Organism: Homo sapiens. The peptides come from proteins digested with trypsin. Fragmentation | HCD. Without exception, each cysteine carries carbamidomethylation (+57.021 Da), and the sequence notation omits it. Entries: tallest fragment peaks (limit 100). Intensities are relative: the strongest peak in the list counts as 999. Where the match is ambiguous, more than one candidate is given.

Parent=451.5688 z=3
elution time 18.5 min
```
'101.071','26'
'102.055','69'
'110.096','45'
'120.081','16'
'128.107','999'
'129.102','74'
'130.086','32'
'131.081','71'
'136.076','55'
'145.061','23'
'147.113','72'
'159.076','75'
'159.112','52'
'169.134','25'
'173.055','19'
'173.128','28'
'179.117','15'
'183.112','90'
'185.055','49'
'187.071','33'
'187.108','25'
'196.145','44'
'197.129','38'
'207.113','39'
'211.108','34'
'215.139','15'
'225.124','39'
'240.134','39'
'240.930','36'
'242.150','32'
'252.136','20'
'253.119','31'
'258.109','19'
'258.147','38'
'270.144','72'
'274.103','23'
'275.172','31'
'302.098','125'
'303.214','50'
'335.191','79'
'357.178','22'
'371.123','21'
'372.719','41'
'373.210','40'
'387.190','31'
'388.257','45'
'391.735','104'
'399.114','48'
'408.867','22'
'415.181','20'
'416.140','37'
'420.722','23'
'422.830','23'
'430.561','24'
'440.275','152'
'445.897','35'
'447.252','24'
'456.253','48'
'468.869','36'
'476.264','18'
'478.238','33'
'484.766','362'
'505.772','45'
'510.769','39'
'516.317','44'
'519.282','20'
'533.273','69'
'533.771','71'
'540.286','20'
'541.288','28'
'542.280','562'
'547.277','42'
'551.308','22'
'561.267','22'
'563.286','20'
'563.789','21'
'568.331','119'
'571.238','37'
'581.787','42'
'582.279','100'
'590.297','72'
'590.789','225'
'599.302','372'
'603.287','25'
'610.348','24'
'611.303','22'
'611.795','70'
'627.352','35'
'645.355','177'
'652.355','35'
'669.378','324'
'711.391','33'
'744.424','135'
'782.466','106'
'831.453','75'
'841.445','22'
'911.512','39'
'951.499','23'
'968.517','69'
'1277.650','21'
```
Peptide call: [Carbamyl]-LNNGEITQHRK - probable, 90%
PTMs: carbamylation on the N-terminus
Elemental formula: C55H93N21O19
Calculated monoisotopic mass: 1351.6957 Da
Precursor error: -8.2 ppm
Matched intensity: 30%
Backbone bonds with an ion: 8 of 10
Protein: C4b-binding protein alpha chain (C4BPA, P04003)
Protein's organism: Homo sapiens
Neutral mass: 1351.685 Da
Peaks accounted for: y8^2 = 484.766; y5 = 669.378; y3 = 440.275; y4 = 568.331; y6 = 782.466; y6^2 = 391.735; y5^2 = 335.191; a1 = 129.102; y1 = 147.113; y10-17^2 = 590.297; y9-17^2 iso1 = 533.771; Imm-E = 102.055; y9-17^2 = 533.273; y8 = 968.517; y2 = 303.214; y7^2 = 456.253; y7 = 911.512; b5 = 571.238; parent-17^3 = 445.897; y5-17 = 652.355; y1-17 = 130.086; Imm-Q = 101.071; y7-18^2 = 447.252; y8-17 = 951.499; y4-17 = 551.308